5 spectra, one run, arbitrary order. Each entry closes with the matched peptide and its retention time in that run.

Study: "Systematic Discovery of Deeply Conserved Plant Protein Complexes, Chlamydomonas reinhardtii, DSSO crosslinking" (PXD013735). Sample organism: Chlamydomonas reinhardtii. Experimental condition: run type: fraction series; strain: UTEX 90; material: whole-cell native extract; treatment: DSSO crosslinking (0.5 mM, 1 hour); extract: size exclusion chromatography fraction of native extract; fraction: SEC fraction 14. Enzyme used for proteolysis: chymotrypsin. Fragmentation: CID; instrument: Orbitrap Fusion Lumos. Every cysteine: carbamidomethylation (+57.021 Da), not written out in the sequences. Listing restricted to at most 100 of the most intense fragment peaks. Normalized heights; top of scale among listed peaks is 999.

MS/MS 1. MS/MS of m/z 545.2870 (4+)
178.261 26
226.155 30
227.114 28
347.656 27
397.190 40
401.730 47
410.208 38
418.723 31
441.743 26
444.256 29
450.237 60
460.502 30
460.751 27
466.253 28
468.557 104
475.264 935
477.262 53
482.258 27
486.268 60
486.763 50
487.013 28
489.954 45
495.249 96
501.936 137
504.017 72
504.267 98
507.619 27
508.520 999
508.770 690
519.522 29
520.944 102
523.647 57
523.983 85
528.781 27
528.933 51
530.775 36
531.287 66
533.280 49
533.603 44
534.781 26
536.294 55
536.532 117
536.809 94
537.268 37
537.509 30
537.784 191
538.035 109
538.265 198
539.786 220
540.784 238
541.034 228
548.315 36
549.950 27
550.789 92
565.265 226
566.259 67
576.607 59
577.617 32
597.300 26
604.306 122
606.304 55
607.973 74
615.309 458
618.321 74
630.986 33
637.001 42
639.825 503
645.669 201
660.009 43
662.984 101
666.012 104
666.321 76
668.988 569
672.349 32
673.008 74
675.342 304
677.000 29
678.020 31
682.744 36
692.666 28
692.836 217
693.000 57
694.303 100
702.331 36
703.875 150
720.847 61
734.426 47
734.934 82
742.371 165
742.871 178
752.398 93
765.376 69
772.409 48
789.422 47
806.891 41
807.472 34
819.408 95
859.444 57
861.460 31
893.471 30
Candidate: SRLSSSGPKAEELPRSRSSF
How sure: 0.99
Fragment assignments: 418.723 y7(2+); 475.264 y8(2+); 539.786 y9(2+); 604.306 y10(2+); 639.825 y11(2+); 703.875 y12(2+); 752.398 y13(2+); 501.936 y13(3+); 520.944 y14(3+); 549.950 y15(3+); 607.973 y17(3+); 645.669 y18(3+); 444.256 b4; 531.287 b5; 618.321 b6; 675.342 b7; 486.268 b10(2+); 550.789 b11(2+); 615.309 b12(2+); 566.259 y5-NH3; 819.408 y7-NH3; 410.208 y7-NH3(2+); 466.253 y8-H2O(2+); 530.775 y9-H2O(2+); 227.114 b2-NH3; 441.743 b9-H2O(2+); 477.262 b10-H2O(2+); 606.304 b12-H2O(2+); 789.422 b15-H2O(2+); 540.784 prec-H2O(4+); 541.034 prec-NH3(4+); 226.155 internal PK
Elution time: 22.7 minutes

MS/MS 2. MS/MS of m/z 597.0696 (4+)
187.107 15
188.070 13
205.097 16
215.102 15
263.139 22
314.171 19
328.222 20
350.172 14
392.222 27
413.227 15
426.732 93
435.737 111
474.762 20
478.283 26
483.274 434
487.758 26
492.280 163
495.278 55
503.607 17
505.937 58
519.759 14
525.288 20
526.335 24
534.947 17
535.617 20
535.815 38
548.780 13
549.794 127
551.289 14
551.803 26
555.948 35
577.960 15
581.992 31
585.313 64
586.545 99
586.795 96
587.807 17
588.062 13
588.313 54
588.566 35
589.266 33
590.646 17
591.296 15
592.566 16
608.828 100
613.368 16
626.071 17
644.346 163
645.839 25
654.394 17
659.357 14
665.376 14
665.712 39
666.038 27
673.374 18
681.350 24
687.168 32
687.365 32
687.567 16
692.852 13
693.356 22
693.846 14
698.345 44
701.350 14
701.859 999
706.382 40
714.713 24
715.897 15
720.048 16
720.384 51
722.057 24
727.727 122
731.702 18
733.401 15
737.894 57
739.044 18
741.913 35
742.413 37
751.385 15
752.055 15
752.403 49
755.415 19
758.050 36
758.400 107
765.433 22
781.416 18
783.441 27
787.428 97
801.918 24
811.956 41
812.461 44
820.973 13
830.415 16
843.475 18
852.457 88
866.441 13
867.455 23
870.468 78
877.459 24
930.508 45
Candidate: NLKAVQESIDANKPPGAKGVYW
How sure: 0.99
Fragment assignments: 205.097 y1; 877.459 y8; 487.758 y9(2+); 551.803 y10(2+); 608.828 y11(2+); 644.346 y12(2+); 701.859 y13(2+); 758.400 y14(2+); 505.937 y14(3+); 801.918 y15(2+); 534.947 y15(3+); 866.441 y16(2+); 577.960 y16(3+); 720.048 y20(3+); 526.335 b5; 654.394 b6; 783.441 b7; 392.222 b7(2+); 870.468 b8; 435.737 b8(2+); 492.280 b9(2+); 549.794 b10(2+); 585.313 b11(2+); 706.382 b13(2+); 503.607 b14(3+); 867.455 b17(2+); 673.374 b20(3+); 727.727 b21(3+); 692.852 y13-H2O(2+); 852.457 b8-H2O; 426.732 b8-H2O(2+); 483.274 b9-H2O(2+); 592.566 prec-H2O(4+); 263.139 internal VY; 693.356 y13-H2O(2+) M+1
Elution time: 61.5 minutes

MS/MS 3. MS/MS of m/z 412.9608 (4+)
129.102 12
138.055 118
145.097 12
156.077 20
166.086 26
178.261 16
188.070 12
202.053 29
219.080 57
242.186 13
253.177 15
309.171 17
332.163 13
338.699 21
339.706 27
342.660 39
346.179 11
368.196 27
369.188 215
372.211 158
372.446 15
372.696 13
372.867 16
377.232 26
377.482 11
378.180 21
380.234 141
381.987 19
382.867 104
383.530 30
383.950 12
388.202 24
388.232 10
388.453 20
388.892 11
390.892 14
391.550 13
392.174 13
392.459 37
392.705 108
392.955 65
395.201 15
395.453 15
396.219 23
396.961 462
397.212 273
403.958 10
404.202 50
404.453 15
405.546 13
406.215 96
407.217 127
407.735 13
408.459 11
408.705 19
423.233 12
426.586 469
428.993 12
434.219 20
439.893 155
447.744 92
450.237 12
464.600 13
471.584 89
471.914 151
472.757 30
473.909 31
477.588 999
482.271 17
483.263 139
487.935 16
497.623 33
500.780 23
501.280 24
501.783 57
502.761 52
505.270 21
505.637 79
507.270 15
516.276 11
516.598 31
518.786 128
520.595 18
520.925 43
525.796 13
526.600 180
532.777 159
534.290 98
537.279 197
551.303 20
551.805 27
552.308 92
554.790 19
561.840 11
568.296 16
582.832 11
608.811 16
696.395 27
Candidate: AM(+15.99)LTNHATDRAIRY
How sure: 0.99
Fragment assignments: 339.706 y5(2+); 447.744 y7(2+); 483.263 y8(2+); 368.196 y9(3+); 608.811 y10(2+); 406.215 y10(3+); 439.893 y11(3+); 477.588 y12(3+); 526.600 y13(3+); 395.201 y13(4+); 219.080 b2; 332.163 b3; 342.660 b6(2+); 378.180 b7(2+); 396.961 prec-CH4SO(4+); 408.459 prec-H2O(4+); 408.705 prec-NH3(4+); 395.453 y13(4+) M+1; 397.212 prec-CH4SO(4+) M+1
Elution time: 21.0 minutes

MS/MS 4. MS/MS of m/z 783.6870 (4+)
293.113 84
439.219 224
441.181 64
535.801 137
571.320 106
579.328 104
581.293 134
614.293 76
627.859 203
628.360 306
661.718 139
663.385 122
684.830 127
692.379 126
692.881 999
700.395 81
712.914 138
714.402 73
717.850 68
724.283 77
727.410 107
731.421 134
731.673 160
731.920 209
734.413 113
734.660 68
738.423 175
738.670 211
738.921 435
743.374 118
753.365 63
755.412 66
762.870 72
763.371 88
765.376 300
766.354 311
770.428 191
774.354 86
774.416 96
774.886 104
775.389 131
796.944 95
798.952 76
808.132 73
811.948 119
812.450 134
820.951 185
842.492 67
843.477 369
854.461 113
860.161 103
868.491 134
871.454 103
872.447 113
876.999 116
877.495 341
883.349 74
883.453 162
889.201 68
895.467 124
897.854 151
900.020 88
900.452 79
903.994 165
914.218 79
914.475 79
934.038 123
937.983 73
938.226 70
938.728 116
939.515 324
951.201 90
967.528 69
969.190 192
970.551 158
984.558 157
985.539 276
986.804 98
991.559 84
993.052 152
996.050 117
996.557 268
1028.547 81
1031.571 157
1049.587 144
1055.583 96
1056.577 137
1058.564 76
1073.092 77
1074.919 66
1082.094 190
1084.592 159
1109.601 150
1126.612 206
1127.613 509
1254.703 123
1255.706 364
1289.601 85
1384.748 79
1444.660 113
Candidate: IIGDRQTGKTAIAVDTILNQKGKGVICVY
How sure: 0.99
Fragment assignments: 441.181 y3; 895.467 y8; 796.944 y14(2+); 854.461 y15(2+); 903.994 y16(2+); 939.515 y17(2+); 996.050 y18(2+); 1031.571 y19(2+); 1082.094 y20(2+); 969.190 y27(3+); 755.412 y28(4+); 535.801 b10(2+); 571.320 b11(2+); 627.859 b12(2+); 663.385 b13(2+); 712.914 b14(2+); 770.428 b15(2+); 820.951 b16(2+); 877.495 b17(2+); 934.038 b18(2+); 808.132 b23(3+); 860.161 b25(3+); 897.854 b26(3+); 951.201 b27(3+); 1073.092 y20-H2O(2+); 811.948 b16-H2O(2+); 868.491 b17-H2O(2+); 628.360 b12(2+) M+1; 812.450 b16-H2O(2+) M+1; 996.557 y18(2+) M+1
Elution time: 70.2 minutes

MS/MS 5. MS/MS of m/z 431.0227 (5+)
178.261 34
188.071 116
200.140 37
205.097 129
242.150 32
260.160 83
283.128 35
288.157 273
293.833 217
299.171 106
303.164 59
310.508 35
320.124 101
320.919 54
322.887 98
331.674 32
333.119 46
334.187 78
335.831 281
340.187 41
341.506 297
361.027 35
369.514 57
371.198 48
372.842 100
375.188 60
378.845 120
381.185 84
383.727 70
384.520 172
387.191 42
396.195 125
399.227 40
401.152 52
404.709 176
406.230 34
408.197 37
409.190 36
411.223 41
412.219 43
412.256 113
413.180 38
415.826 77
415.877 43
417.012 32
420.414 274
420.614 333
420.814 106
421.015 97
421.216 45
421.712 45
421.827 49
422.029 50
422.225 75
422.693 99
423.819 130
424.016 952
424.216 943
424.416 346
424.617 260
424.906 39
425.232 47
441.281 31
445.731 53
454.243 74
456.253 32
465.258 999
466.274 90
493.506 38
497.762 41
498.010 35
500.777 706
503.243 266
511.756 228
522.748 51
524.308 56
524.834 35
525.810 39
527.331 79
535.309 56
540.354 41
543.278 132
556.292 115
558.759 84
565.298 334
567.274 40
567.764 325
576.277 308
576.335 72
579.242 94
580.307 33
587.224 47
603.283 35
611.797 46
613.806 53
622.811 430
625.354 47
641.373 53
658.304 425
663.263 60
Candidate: KYHLHEVDEAYNKIKTY
How sure: 0.99
Fragment assignments: 283.128 y2; 411.223 y3; 524.308 y4; 383.727 y6(2+); 465.258 y7(2+); 310.508 y7(3+); 500.777 y8(2+); 334.187 y8(3+); 565.298 y9(2+); 622.811 y10(2+); 340.187 b5(2+); 404.709 b6(2+); 454.243 b7(2+); 303.164 b7(3+); 511.756 b8(2+); 341.506 b8(3+); 576.277 b9(2+); 384.520 b9(3+); 611.797 b10(2+); 408.197 b10(3+); 456.253 y7-H2O(2+); 556.292 y9-H2O(2+); 613.806 y10-H2O(2+); 331.674 b5-NH3(2+); 396.195 b6-NH3(2+); 445.731 b7-NH3(2+); 503.243 b8-NH3(2+); 567.274 b9-H2O(2+); 567.764 b9-NH3(2+); 603.283 b10-NH3(2+)
Elution time: 40.5 minutes